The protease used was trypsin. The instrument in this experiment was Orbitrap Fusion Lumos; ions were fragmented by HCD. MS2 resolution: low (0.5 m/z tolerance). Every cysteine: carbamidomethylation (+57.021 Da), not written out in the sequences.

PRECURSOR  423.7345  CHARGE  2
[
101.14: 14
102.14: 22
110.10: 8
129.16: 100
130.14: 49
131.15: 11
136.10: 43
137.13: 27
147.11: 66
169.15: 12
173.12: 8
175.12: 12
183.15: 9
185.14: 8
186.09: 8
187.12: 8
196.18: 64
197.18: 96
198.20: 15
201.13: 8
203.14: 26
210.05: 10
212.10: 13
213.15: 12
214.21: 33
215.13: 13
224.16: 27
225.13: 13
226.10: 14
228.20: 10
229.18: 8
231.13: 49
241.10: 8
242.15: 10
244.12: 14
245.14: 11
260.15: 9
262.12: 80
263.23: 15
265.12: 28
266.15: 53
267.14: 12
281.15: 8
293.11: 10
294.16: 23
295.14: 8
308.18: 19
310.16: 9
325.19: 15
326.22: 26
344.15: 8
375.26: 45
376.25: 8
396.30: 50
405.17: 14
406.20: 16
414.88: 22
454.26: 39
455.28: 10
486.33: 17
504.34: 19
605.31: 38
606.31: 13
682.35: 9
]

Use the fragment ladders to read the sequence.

Given a precursor m/z of 423.7345 and a charge of 2+, the neutral mass equals 845.454 Da.

y ions read from the C-terminal end; the starting point is water plus a proton (19.018):
y1 147.11: +128.09 = K/Q
y2 262.12: +115.01 = D
y3 375.26: +113.14 = L/I
y4 504.34: +129.08 = E
y5 605.31: +100.97 = T
The last y ion falls 241.15 short of MH+, which corresponds to tentatively K/Q + L/I, order unknown

The steps fix <241.15>TELD(K/Q), where a mass stands for residues that they leave open. Each L may be isoleucine.

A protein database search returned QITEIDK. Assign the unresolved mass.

241.15: QI, 241.143 by calculation
The peptide's calculated mass is 845.449 Da.

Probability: 99%
Ion assignments: y1-H2O (129.16), y2 (262.12), y1 (147.11), y3 (375.26), b4-H2O (454.26), y5 (605.31), a2 (214.21), b2-H2O (224.16), b3-NH3 (326.22), p-H2O²⁺ (414.88), y4 (504.34), b3-H2O (325.19), a1 (101.14), y5 13C (606.31), b4-H2O 13C (455.28), b2 (242.15), b6-H2O (682.35), y3 13C (376.25)